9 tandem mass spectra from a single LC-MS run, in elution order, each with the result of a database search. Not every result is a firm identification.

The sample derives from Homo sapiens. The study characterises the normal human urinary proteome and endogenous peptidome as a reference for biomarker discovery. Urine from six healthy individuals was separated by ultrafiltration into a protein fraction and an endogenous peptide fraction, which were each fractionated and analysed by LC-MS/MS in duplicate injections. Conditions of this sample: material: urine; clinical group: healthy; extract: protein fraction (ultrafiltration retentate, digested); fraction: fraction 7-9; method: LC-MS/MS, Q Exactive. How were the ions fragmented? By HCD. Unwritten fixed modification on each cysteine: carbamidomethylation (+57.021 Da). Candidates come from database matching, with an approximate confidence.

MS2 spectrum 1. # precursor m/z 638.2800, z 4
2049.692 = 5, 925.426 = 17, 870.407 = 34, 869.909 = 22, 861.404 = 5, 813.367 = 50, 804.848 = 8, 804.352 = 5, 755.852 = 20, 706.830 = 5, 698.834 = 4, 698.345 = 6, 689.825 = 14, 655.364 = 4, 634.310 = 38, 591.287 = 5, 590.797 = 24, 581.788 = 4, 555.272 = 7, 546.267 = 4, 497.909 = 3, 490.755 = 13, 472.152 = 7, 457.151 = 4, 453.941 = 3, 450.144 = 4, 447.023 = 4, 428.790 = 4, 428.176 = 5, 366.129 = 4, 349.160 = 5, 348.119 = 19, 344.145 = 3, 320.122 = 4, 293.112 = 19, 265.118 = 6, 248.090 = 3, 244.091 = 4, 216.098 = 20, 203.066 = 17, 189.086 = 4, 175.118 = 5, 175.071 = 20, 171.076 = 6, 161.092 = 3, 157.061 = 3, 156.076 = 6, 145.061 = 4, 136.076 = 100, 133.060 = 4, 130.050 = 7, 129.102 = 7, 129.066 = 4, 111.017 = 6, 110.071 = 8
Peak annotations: 175.12 y1 +R, 655.36 y5, 490.76 y8(2+) +THS, 555.27 y9(2+) +E, 590.80 y10(2+) +A, 634.31 y11(2+) +S, 698.35 y12(2+) +Q, 755.85 y13(2+) +D, 813.37 y14(2+) +D, 869.91 y15(2+) +L, 203.07 b2 +DS, 366.13 b3 +Y, 546.27 y9-H2O(2+), 581.79 y10-H2O(2+), 689.83 y12-NH3(2+), 804.35 y14-H2O(2+), 804.85 y14-NH3(2+), 861.40 y15-NH3(2+), 925.43 y16-H2O(2+), 348.12 b3-H2O, 175.07 a2, 161.09 int(TS-CO), 171.08 int(TS-H2O), 189.09 int(TS), 216.10 int(QS), 244.09 int(DQ), 265.12 int(YE-CO), 293.11 int(YE), 344.15 int(LDD), 110.07 imm H, 136.08 imm Y, 870.41 y15(2+) iso1
Best hit: DSYETSQ(deam)LDDQSAETHSHKQSR (medium, 75%); or DSYETSQLDDQSAETHSHKQSR selected as M+1 (very low, 20%)
Either deamidation, or the instrument picked a heavier isotope.
From protein: Osteopontin (SPP1, P10451)
Species: Homo sapiens

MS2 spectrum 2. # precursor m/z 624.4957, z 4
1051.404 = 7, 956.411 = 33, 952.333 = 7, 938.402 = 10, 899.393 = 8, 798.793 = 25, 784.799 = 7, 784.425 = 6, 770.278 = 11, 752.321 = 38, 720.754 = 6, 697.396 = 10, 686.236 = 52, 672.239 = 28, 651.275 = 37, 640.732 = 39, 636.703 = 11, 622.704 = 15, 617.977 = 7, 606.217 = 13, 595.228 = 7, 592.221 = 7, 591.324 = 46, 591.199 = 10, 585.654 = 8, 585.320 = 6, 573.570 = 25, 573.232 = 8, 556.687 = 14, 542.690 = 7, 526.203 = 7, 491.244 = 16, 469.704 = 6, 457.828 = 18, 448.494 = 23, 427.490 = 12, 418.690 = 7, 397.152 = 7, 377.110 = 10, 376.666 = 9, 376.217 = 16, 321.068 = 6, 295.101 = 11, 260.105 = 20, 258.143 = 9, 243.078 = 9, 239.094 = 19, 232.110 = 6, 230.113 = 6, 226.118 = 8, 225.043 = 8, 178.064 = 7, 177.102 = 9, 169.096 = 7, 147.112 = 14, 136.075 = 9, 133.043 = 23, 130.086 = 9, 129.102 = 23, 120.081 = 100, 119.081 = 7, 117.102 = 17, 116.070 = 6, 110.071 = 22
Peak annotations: 147.11 y1 +K, 376.22 y3 +TQ, 491.24 y4 +D, 651.28 y5 +C, 752.32 y6 +T, 376.67 y6(2+), 899.39 y7 +F, 956.41 y8 +G, 260.11 b2 +VC, 1051.40 b8, 526.20 b8(2+), 606.22 b9(2+) +C, 686.24 b10(2+) +C, 457.83 b10(3+), 770.28 b12(2+) +PA, 798.79 b13(2+) +G, 129.10 y1-H2O, 130.09 y1-NH3, 258.14 y2-NH3, 938.40 y8-H2O, 469.70 y8-H2O(2+), 232.11 a2, 169.10 int(PA), 226.12 int(PAG), 230.11 int(TQ), 321.07 int(CC), 377.11 int(TCD), 110.07 imm H, 120.08 imm F, 133.04 imm C(cam)
Best hit: VCCEDHIHCCPAGFTCDTQK (high, 99%)
Chemical formula: C99H151N31O35S5
Monoisotopic mass: 2493.9592 Da
Error: -2.2 ppm
From protein: Progranulin (GRN, P28799)
Species: Homo sapiens
Residues the ladder does not order: V1-C2, C3-H8, P11-A12, T18-Q19

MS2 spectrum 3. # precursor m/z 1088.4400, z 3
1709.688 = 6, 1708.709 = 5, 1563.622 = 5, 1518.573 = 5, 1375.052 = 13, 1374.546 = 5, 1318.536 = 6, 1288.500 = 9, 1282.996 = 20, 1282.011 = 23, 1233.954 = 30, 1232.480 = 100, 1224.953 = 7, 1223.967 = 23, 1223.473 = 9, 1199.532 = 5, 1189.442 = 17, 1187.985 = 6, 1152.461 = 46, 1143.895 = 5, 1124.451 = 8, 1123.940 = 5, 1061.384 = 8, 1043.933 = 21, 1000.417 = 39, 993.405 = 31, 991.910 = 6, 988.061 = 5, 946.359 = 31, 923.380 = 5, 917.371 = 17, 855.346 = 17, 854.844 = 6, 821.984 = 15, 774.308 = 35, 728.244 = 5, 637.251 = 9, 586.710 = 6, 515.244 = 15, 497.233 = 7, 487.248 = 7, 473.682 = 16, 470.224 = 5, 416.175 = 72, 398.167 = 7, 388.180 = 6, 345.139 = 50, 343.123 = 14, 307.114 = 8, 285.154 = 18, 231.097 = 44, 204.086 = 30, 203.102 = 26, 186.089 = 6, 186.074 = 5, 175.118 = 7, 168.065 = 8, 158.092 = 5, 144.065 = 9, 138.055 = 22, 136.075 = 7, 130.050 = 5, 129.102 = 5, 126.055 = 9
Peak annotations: 175.12 y1 +R, 637.25 y5, 774.31 y6 +H, 946.36 y8 +GD, 473.68 y8(2+), 1061.38 y9 +D, 1189.44 y10 +Q, 1288.50 y11 +V, 1708.71 y14 +FCI, 854.84 y14(2+), 923.38 y15(2+) +H, 1000.42 y17(2+) +PG, 1043.93 y18(2+) +S, 1123.94 y19(2+) +C, 1152.46 y20(2+) +G, 1232.48 y21(2+) +C, 1282.01 y22(2+) +V, 1374.55 y24(2+) +NA, 130.05 b1 +(ac)-S, 1187.99 b21(2+), 158.09 y1-NH3, 586.71 y10-NH3(2+), 991.91 y17-NH3(2+), 1223.47 y21-H2O(2+), 1223.97 y21-NH3(2+), 186.09 int(NA), 203.10 int(TE-CO), 231.10 int(TE), 285.15 int(NAV), 345.14 int(TEN), 416.18 int(TENA), 1124.45 y19(2+) iso1, 1375.05 y24(2+) iso1
Best hit: (ac)-SRTENAVCGCSPGHFCIVQDGDHCAACR (fairly high, 90%)
Chemical formula: C128H199N45O46S5
Monoisotopic mass: 3262.3219 Da
Error: -7.3 ppm
From protein: Tumor necrosis factor receptor superfamily member 14 (TNFRSF14, Q92956)
Species: Homo sapiens
Residues the ladder does not order: R2-E4, N5-A6, P12-G13, F15-I17, C24-C27

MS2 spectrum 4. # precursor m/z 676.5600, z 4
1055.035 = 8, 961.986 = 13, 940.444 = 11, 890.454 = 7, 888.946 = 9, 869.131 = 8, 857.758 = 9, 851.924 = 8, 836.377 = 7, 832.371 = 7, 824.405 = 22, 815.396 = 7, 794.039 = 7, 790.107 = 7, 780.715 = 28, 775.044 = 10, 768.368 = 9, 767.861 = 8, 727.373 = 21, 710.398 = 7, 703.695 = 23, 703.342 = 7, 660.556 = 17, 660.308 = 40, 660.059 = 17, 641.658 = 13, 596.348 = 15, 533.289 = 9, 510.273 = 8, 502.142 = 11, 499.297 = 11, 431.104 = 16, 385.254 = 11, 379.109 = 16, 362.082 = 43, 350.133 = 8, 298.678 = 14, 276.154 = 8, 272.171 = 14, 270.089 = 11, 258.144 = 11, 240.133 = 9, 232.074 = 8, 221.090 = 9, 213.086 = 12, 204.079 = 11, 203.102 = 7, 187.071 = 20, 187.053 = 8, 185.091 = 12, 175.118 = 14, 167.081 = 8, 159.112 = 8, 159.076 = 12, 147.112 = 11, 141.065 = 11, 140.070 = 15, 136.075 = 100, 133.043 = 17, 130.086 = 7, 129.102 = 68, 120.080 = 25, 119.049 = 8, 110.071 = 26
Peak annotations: 147.11 y1 +K, 276.15 y2 +E, 203.10 y3(2+) +E, 533.29 y4 +K, 890.45 y7 +KND, 703.34 y11(2+), 767.86 y12(2+) +E, 824.41 y13(2+) +L, 961.99 y15(2+) +FK, 641.66 y15(3+), 1055.04 y17(2+) +SV, 703.70 y17(3+), 727.37 y18(3+) +A, 780.72 y19(3+) +C, 232.07 b2 +CA, 129.10 y1-H2O, 130.09 y1-NH3, 258.14 y2-H2O, 815.40 y13-H2O(2+), 133.04 a1, 204.08 a2, 120.08 imm F, 768.37 y12(2+) iso1
Best hit: CAMCASVFKLEEEEKKNDKEEK selected as M+1 (fairly high, 90%)
Chemical formula: C112H184N30O41S3
Monoisotopic mass: 2701.2397 Da
From protein: Serine protease inhibitor Kazal-type 5 (SPINK5, Q9NQ38)
Species: Homo sapiens
Residues the ladder does not order: C1-A2, S6-V7, F8-K9, E12-K15, K16-D18

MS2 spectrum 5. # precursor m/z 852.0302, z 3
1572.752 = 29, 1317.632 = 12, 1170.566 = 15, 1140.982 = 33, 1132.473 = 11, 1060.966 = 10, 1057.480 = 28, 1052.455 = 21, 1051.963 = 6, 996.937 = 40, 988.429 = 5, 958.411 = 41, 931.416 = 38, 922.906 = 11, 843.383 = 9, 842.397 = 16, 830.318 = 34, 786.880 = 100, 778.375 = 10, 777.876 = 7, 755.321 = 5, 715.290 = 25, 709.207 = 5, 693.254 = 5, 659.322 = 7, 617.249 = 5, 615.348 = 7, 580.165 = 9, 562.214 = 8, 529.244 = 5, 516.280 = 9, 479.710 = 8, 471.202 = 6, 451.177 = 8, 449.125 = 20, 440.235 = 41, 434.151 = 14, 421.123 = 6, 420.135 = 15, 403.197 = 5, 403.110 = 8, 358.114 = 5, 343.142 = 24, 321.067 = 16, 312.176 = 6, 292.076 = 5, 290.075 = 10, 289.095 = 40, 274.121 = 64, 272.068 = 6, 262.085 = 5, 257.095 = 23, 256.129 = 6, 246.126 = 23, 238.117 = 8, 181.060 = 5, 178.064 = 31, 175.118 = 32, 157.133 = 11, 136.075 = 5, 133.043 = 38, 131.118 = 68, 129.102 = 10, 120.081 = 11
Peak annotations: 175.12 y1 +R, 312.18 y2 +H, 440.24 y3 +Q, 715.29 y5 +CD, 830.32 y6 +D, 958.41 y7 +K, 479.71 y7(2+), 1057.48 y8 +V, 529.24 y8(2+), 1170.57 y9 +L, 1317.63 y10 +F, 659.32 y10(2+), 1572.75 y13 +PGT, 786.88 y13(2+), 931.42 y15(2+) +CE, 996.94 y16(2+) +M, 1060.97 y17(2+) +Q, 1140.98 y18(2+) +C, 274.12 b2 +LC, 434.15 b3 +C, 562.21 b4 +Q, 693.25 b5 +M, 471.20 y7-NH3(2+), 777.88 y13-H2O(2+), 778.38 y13-NH3(2+), 842.40 y14-H2O(2+), 922.91 y15-NH3(2+), 988.43 y16-NH3(2+), 1051.96 y17-H2O(2+), 1052.46 y17-NH3(2+), 1132.47 y18-NH3(2+), 246.13 a2, 238.12 int(PGT-H2O), 256.13 int(PGT), 289.10 int(CQ), 292.08 int(MC), 321.07 int(CC), 403.11 int(MCE-H2O), 403.20 int(PGTF), 420.14 int(CQM), 421.12 int(MCE), 449.13 int(CCQ), 516.28 int(PGTFL), 580.17 int(CCQM), 615.35 int(PGTFLV), 120.08 imm F, 133.04 imm C(cam)
Best hit: LCCQMCEPGTFLVKDCDQHR (high, 99%)
Chemical formula: C103H164N32O34S5
Monoisotopic mass: 2553.0691 Da
Error: -0.1 ppm
From protein: CD27 antigen (CD27, P26842)
Species: Homo sapiens
Residues the ladder does not order: L1-C2, C6-E7, P8-T10, C16-D17

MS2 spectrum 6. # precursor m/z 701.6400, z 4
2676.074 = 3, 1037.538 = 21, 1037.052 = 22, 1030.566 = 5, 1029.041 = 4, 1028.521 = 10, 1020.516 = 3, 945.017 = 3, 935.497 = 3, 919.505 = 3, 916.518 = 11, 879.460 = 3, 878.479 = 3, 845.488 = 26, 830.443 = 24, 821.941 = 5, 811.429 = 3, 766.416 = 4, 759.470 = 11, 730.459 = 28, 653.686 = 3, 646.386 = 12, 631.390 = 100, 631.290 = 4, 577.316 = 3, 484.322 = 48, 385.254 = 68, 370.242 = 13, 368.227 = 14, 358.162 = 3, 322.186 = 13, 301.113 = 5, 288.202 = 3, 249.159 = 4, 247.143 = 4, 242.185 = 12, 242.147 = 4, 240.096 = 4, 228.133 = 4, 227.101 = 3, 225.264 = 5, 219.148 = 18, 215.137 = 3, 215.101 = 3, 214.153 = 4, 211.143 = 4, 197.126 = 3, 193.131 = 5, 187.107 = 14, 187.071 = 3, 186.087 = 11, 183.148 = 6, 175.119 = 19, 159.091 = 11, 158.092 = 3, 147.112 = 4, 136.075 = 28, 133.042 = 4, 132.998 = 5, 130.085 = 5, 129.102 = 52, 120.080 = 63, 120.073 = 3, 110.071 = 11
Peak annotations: 175.12 y1 +R, 288.20 y2 +L, 385.25 y3 +P, 193.13 y3(2+), 484.32 y4 +V, 631.39 y5 +F, 730.46 y6 +V, 845.49 y7 +D, 916.52 y8 +A, 1030.57 y9 +N, 878.48 y15(2+), 242.19 b2 +LK, 370.24 b3 +Q, 646.39 b5 +LY, 759.47 b6 +L, 919.51 b7 +C, 766.42 b12(2+), 830.44 b13(2+) +Q, 1037.05 b17(2+), 158.09 y1-NH3, 368.23 y3-NH3, 821.94 b13-NH3(2+), 935.50 b15-NH3(2+), 1028.52 b17-NH3(2+), 183.15 int(PL-CO), 186.09 int(NA), 187.07 int(AD), 187.11 int(DV-CO), 197.13 int(VP), 211.14 int(PL), 214.15 int(QL-CO), 215.10 int(DV), 219.15 int(VF-CO), 228.13 int(LN), 242.15 int(QL), 247.14 int(VF), 301.11 int(NAD), 120.08 imm F, 133.04 imm C(cam), 136.08 imm Y
Best hit: LKQLYLCQNKIEQLNADVFVPLR selected as M+1 (fairly high, 90%)
Chemical formula: C127H208N34O35S
Monoisotopic mass: 2801.5262 Da
From protein: Leucine-rich repeat-containing protein 19 (LRRC19, Q9H756)
Species: Homo sapiens
Residues the ladder does not order: L1-K2, L4-Y5, N9-E12

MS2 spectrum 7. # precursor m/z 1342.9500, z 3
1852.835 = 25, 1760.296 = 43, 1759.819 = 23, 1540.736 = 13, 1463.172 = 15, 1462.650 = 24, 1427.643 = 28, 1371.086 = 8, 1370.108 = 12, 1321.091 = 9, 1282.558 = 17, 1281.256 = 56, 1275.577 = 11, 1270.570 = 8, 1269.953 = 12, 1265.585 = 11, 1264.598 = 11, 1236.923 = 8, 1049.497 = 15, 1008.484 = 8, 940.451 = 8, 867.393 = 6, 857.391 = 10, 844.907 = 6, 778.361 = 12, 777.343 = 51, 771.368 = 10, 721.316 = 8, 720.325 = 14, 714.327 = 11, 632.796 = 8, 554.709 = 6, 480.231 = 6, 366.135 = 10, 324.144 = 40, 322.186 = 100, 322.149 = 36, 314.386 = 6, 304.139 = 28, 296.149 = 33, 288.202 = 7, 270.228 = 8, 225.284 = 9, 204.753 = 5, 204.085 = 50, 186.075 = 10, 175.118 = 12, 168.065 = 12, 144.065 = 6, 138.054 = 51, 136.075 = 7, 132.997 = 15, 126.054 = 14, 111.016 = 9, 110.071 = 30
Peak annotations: 175.12 y1 +R, 322.19 y2 +F, 720.33 y6, 777.34 y7 +G, 1049.50 y10 +GSK, 1264.60 y12 +SQ, 632.80 y12(2+), 1427.64 y13 +Y, 714.33 y13(2+), 1540.74 y14 +L, 1370.11 y24(2+), 1463.17 y26(2+) +SV, 1760.30 y32(2+), 322.15 b3 +SPH, 304.14 b3-H2O, 1270.57 b12-H2O, 296.15 int(HW-CO), 324.14 int(HW), 110.07 imm H, 136.08 imm Y
Best hit: SPHWGSTYSVSVVETDYDQ(deam)YALLYSQGSKGPGEDFR (medium, 70%); or SPHWGSTYSVSVVETDYDQYALLYSQGSKGPGEDFR selected as M+1 (very low, 15%)
Either deamidation, or the instrument picked a heavier isotope.
From protein: Prostaglandin-H2 D-isomerase (PTGDS, P41222)
Species: Homo sapiens

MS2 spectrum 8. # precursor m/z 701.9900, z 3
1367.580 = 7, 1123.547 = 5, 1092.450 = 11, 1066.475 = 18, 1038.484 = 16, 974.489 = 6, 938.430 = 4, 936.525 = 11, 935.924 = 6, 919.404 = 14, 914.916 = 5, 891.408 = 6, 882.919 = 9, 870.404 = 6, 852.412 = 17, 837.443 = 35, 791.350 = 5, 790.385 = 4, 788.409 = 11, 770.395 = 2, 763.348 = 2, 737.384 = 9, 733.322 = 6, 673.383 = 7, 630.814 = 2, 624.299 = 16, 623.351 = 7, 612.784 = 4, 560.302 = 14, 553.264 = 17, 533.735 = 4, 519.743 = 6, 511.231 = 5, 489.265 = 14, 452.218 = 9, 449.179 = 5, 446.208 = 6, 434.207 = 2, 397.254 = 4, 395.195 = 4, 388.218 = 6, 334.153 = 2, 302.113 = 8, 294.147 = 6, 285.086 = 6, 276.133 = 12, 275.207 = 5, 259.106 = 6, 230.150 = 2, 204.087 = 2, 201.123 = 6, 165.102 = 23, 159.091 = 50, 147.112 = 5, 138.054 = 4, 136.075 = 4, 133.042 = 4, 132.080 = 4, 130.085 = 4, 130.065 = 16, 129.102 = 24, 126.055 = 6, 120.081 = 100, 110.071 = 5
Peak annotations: 147.11 y1 +K, 294.15 y2 +M(ox), 395.20 y3 +T, 452.22 y4 +G, 553.26 y5 +T, 624.30 y6 +A, 737.38 y7 +L, 852.41 y8 +D, 1038.48 y9 +W, 519.74 y9(2+), 914.92 y15(2+), 276.13 b2 +FQ, 733.32 b6, 919.40 b7 +W, 1066.48 b8 +F, 533.74 b8(2+), 1367.58 b10 +WD, 129.10 y1-H2O, 130.09 y1-NH3, 230.15 y2-CH4SO, 388.22 y4-CH4SO, 434.21 y4-H2O, 489.27 y5-CH4SO, 560.30 y6-CH4SO, 673.38 y7-CH4SO, 788.41 y8-CH4SO, 974.49 y9-CH4SO, 511.23 y9-NH3(2+), 882.92 y15-CH4SO(2+), 259.11 b2-NH3, 891.41 a7, 302.11 int(WD), 334.15 int(WF), 449.18 int(FWD), 120.08 imm F, 159.09 imm W
Best hit: FQGDREWFWDLATGTM(ox)K (high, 99%)
Chemical formula: C96H134N24O28S
Monoisotopic mass: 2102.9520 Da
Error: -1.8 ppm
From protein: Hemopexin (HPX, P02790)
Species: Homo sapiens
Residues the ladder does not order: F1-Q2, G3-E6

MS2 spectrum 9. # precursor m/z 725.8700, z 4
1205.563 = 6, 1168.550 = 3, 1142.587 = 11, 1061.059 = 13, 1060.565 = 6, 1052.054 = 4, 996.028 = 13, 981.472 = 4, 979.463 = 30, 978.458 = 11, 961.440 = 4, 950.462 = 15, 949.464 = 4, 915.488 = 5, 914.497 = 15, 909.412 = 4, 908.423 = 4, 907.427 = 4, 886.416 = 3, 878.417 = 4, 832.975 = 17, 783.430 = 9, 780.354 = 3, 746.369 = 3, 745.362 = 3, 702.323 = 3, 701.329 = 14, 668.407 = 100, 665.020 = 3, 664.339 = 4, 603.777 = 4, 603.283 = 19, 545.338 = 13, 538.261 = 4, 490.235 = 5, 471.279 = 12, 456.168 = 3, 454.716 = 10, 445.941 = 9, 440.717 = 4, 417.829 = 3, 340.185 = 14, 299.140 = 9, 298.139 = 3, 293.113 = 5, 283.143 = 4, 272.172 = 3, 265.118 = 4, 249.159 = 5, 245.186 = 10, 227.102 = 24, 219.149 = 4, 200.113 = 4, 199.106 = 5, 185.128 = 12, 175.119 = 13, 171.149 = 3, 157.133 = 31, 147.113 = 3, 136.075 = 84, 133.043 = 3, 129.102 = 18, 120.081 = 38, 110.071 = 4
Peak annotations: 175.12 y1 +R, 545.34 y4 +KLE, 668.41 y11(2+), 445.94 y11(3+), 783.43 y13(2+) +DD, 832.98 y14(2+) +V, 914.50 y15(2+) +Y, 996.03 y16(2+) +Y, 1060.57 y17(2+) +E, 185.13 b2 +AL, 780.35 b7, 909.41 b8 +E, 1052.05 y17-NH3(2+), 157.13 a2, 265.12 int(YE-CO), 293.11 int(YE), 120.08 imm F, 136.08 imm Y, 1061.06 y17(2+) iso1
Best hit: ALGNNFYEYYVDDPPRIVLDKLER selected as M+1 (medium, 80%); or ALGNN(deam)FYEYYVDDPPRIVLDKLER (very low, 5%); or ALGN(deam)NFYEYYVDDPPRIVLDKLER (very low, 5%)
From protein: GTP cyclohydrolase 1 feedback regulatory protein (GCHFR, P30047)
Species: Homo sapiens